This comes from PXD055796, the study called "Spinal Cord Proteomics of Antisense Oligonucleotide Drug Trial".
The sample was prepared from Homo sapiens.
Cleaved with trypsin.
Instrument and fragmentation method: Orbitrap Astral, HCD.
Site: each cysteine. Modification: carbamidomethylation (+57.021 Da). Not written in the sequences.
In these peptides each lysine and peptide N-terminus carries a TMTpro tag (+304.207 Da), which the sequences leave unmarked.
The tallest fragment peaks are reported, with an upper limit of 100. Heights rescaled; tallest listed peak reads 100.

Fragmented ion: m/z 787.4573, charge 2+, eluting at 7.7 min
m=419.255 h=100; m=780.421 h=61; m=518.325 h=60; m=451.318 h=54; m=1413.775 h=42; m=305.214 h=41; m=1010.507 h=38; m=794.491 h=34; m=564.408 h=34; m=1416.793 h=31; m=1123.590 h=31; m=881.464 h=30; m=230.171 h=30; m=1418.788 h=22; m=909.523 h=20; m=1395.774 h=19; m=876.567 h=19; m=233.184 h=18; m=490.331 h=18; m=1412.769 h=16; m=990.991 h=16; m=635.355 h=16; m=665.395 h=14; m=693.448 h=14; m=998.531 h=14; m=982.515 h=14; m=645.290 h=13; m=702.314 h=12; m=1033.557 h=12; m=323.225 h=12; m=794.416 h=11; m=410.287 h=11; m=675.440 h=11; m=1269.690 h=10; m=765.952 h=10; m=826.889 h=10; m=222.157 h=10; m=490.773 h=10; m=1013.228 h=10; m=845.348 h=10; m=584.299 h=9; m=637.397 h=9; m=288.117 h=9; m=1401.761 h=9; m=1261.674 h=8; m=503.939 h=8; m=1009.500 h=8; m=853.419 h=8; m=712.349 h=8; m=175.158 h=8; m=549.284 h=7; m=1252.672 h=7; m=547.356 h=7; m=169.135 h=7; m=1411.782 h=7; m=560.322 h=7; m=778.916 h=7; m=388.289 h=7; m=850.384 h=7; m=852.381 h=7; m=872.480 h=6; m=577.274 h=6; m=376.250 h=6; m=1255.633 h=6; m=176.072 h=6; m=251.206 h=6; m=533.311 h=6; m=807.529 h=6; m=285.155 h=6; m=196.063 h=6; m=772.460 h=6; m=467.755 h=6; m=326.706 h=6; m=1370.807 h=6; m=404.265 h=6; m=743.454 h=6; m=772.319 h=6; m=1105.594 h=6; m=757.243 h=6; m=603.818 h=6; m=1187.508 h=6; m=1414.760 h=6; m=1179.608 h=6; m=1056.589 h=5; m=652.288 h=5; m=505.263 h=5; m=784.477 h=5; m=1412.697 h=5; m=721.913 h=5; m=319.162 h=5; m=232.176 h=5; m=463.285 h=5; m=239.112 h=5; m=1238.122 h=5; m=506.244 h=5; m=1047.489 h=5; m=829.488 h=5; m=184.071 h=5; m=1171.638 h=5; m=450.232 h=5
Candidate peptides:
* NVFDTELK	99%
Formula: C59[13C]14H118N12[15N]4O21; Precursor mass error: -0.5 ppm; Protein: Sarcoplasmic/endoplasmic reticulum calcium ATPase 2 (ATP2A2, P16615); Residues: 453-460; Species: Homo sapiens; Peptide ends: one end was not made by the enzyme
Identified fragments: y1 +K = 451.318, y2 +L = 564.408, y3 +E = 693.448, y4 +T = 794.491, y5 +D = 909.523, y6 +F = 1056.589, b1 +N = 419.255, b2 +V = 518.325, b3 +F = 665.395, b4 +D = 780.421, b5 +T = 881.464, b6 +E = 1010.507, b7 +L = 1123.590, y3-H2O = 675.440, b7-H2O = 1105.594, a2 = 490.331, a3 = 637.397, a6 = 982.515, cleaved tag = 305.214